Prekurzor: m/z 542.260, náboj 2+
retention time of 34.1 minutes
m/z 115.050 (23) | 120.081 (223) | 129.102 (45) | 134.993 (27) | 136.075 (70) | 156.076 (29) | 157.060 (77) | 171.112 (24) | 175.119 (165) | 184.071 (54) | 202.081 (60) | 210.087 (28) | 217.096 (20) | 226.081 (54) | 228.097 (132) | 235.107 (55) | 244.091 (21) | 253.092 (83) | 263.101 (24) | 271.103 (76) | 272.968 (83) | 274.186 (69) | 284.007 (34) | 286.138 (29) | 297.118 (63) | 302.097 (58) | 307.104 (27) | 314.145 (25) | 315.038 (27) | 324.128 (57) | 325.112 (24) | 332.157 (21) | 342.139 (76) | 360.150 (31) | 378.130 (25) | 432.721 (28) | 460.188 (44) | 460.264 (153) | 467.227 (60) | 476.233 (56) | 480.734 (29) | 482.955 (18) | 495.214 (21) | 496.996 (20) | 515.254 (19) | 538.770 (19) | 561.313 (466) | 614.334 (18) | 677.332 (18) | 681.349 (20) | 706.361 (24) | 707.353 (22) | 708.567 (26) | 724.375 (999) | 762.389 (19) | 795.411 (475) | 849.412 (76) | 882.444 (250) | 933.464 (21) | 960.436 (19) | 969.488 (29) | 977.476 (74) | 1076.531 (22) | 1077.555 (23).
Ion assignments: 175.119 -> y1 +R | 274.186 -> y2 +V | 460.264 -> y3 +W | 561.313 -> y4 +T | 724.375 -> y5 +Y | 795.411 -> y6 +A | 882.444 -> y7 +S | 115.050 -> b2 +GG | 202.081 -> b3 +S | 360.150 -> b5 +SA | 706.361 -> y5-H2O | 707.353 -> y5-NH3 | 432.721 -> y7-H2O^2+ | 476.233 -> y8-H2O^2+ | 184.071 -> b3-H2O | 271.103 -> b4-H2O | 342.139 -> b5-H2O | 332.157 -> a5 | 235.107 -> int(AY) | 136.075 -> imm. Y
Suggested sequence: GGSSAYTWVR (0.99)
Mods: none
Chemical formula: C48H70N14O15
Monoisotopic mass: 1082.5145 Da
Explained intensity: 63%
Protein: GDP-fucose transporter 1 (SLC35C1, Q96A29)
Location: 332-341
Species: Homo sapiens
Measured neutral mass: 1082.505 Da
Stretches of unproven order: none

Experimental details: The sample analysed here came from Homo sapiens. The technique used to fragment the peptides was HCD.